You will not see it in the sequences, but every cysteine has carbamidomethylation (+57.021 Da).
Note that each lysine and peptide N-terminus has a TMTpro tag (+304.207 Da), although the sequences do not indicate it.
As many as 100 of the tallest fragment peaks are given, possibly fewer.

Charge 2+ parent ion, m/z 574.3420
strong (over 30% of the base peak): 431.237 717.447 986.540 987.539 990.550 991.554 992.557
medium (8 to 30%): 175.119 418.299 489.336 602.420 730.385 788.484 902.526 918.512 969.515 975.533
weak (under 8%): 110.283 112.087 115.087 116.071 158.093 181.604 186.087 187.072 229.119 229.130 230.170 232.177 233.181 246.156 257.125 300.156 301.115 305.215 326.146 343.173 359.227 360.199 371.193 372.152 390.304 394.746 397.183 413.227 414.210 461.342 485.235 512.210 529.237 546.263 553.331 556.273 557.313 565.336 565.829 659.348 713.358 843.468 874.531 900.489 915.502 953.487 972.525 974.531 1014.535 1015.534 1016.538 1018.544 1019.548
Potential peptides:
1. LAIDANAR - very high, 99%
Chemical formula: C43[13C]7H87N13[15N]2O15 | Calculated monoisotopic mass: 1146.6682 Da | Intensity explained: 45% | Cleavages seen: 7 of 7 | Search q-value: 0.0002 | From protein: Importin subunit beta-1 (Kpnb1, P70168) | Position in protein: 81-88 | Taxon: Mus musculus | Cleavage: one end was not made by the enzyme | Order taken from the database: none
Identified fragments: 112.087 imm R-NH3 | 158.093 y(1)-NH3 | 175.119 y(1) | 186.087 int(AN) | 187.072 int(DA) | 229.119 int(ID) | 229.130 y(2)-NH3 | 246.156 y(2) | 257.125 int(ANA) | 300.156 int(AID) | 301.115 int(DAN) | 305.215 whole tag | 343.173 y(3)-NH3 | 360.199 y(3) | 371.193 int(AIDA) | 372.152 int(DANA) | 390.304 a(1) | 413.227 y(4)-H2O | 414.210 y(4)-NH3 | 418.299 b(1) | 431.237 y(4) | 461.342 a(2) | 489.336 b(2) | 529.237 y(5)-NH3 | 546.263 y(5) | 565.336 prec-H2O++ | 565.829 prec-NH3++ | 602.420 b(3) | 659.348 y(6) | 713.358 y(7)-NH3 | 717.447 b(4) | 730.385 y(7) | 788.484 b(5) | 874.531 a(6) | 902.526 b(6)

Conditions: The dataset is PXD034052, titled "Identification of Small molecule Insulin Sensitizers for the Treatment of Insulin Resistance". The origin of the sample is Mus musculus. Recorded for this sample: multiplex: pooled TMTpro-16plex channels of mixed experimental conditions. Proteins were cut into peptides with trypsin. Acquisition: HCD on Orbitrap Eclipse.